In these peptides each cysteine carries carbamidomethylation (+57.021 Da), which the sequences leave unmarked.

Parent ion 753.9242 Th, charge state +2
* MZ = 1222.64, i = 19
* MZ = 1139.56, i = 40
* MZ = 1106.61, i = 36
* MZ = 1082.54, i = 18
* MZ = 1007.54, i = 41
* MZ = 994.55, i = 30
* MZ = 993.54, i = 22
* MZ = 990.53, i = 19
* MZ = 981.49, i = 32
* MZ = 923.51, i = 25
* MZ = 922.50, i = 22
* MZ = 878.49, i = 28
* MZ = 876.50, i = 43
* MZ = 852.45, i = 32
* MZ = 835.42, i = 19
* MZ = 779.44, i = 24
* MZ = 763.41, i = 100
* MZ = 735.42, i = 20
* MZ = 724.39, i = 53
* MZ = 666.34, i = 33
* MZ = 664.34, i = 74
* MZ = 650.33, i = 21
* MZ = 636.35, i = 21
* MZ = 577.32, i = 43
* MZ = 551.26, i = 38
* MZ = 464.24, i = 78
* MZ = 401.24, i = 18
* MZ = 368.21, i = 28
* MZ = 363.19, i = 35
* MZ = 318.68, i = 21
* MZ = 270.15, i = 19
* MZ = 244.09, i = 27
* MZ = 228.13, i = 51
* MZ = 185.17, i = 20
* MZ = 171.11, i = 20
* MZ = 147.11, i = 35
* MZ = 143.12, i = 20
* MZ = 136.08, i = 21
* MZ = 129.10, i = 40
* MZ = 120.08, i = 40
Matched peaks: 120.08 -> Imm-F, 129.10 -> y1-H2O, 147.11 -> y1, 270.15 -> b3-H2O, 401.24 -> b4, 666.34 -> y6, 779.44 -> y7, 878.49 -> y8, 990.53 -> y9-NH3, 1007.54 -> y9, 1106.61 -> y10
Rank 1: VSTLVEVLGSDFLK (prob. 0.90)
Modifications: none
Chemical formula: C69H115N15O22
Monoisotopic mass: 1505.8341 Da
Precursor error: -0.2 ppm
Bonds covered: 6 of 13
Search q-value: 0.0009
Taxon: Danio rerio
Observed mass: 1505.834 Da
Specificity: one end was not made by the enzyme
Order not fixed by the main ion series: V1-L4, G9-L13

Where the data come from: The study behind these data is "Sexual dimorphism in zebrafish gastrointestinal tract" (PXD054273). This sample is of Danio rerio origin. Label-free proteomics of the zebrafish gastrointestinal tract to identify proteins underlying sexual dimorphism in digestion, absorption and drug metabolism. Recorded for this sample: material: gastrointestinal tract. Proteins were proteolysed with trypsin. Spectra from Q Exactive HF, fragmentation method HCD.